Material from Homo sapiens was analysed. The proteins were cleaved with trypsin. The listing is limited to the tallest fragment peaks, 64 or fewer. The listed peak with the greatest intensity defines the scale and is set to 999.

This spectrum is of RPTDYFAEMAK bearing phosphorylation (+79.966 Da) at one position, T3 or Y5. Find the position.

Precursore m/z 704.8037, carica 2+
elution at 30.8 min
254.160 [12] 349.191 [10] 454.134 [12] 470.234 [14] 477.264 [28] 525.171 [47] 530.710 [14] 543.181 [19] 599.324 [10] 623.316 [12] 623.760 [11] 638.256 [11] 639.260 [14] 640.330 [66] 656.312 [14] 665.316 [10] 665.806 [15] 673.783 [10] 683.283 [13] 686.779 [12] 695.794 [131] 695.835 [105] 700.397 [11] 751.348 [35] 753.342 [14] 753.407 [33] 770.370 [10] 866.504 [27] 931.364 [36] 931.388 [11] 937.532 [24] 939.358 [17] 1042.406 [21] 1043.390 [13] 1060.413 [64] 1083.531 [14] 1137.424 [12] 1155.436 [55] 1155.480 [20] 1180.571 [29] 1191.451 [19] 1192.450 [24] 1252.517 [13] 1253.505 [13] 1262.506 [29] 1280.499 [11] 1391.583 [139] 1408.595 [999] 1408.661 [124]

Putting the modification on Y5 matches b_4 at 470.234 and y_7 at 939.358; putting it on T3 does not. Y5 carries the modification: RPTDY(+79.97)FAEMAK.

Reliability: 0.99
Matched peaks: 254.160: b_2, 349.191: y_3, 470.234: b_4, 530.710: b_8++, 695.794: p-H2O++, 931.364: b_7, 939.358: y_7, 1042.406: b_8-H2O, 1043.390: b_8-NH3, 1060.413: b_8, 1137.424: y_9-H2O, 1155.436: y_9, 1191.451: b_9, 1192.450: b_9 isotope, 1252.517: y_10, 1262.506: b_10, 1408.595: p